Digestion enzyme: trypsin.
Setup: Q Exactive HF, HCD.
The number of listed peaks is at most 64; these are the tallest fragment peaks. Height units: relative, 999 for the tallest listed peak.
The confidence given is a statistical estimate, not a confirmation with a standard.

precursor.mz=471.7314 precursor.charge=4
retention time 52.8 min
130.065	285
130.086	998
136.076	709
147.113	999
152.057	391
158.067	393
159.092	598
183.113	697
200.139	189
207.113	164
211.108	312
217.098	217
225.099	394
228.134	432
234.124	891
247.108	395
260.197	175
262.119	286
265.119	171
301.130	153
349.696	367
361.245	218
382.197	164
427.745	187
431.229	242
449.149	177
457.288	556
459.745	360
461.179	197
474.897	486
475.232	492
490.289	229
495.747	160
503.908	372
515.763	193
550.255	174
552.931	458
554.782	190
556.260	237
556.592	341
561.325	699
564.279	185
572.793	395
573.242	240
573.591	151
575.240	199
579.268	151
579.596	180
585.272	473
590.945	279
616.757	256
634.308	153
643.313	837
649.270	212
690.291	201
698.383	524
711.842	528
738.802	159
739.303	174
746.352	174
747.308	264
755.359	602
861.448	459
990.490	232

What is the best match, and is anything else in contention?
LNFSHGTHEYHAETIK - confident

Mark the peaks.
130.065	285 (?)
130.086	998 (y1-NH3+)
136.076	709 (Y immonium)
147.113	999 (y1+)
152.057	391 (?)
158.067	393 (?)
159.092	598 (?)
183.113	697 (?)
200.139	189 (a2+)
207.113	164 (?)
211.108	312 (b2-NH3+)
217.098	217 (?)
225.099	394 (internal-SH)
228.134	432 (b2+)
234.124	891 (internal-NF-CO)
247.108	395 (?)
260.197	175 (y2+)
262.119	286 (internal-NF)
265.119	171 (?)
301.130	153 (internal-YH)
349.696	367 (y6++)
361.245	218 (y3+)
382.197	164 (?)
427.745	187 (?)
431.229	242 (y7++)
449.149	177 (?)
457.288	556 (?)
459.745	360 (?)
461.179	197 (?)
474.897	486 (y12+++)
475.232	492 (y12+++ isotope)
490.289	229 (y4+)
495.747	160 (y8++)
503.908	372 (y13+++)
515.763	193 (?)
550.255	174 (?)
552.931	458 (y14+++)
554.782	190 (?)
556.260	237 (?)
556.592	341 (?)
561.325	699 (y5+)
564.279	185 (y9++)
572.793	395 (?)
573.242	240 (?)
573.591	151 (?)
575.240	199 (?)
579.268	151 (?)
579.596	180 (?)
585.272	473 (?)
590.945	279 (y15+++)
616.757	256 (?)
634.308	153 (y11-H2O++)
643.313	837 (y11++)
649.270	212 (?)
690.291	201 (?)
698.383	524 (y6+)
711.842	528 (y12++)
738.802	159 (?)
739.303	174 (?)
746.352	174 (y13-H2O++)
747.308	264 (?)
755.359	602 (y13++)
861.448	459 (y7+)
990.490	232 (y8+)

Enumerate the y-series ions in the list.
y1, y2, y3, y4, y5, y6, y7, y8, y9, y11, y12, y13, y14 and y15.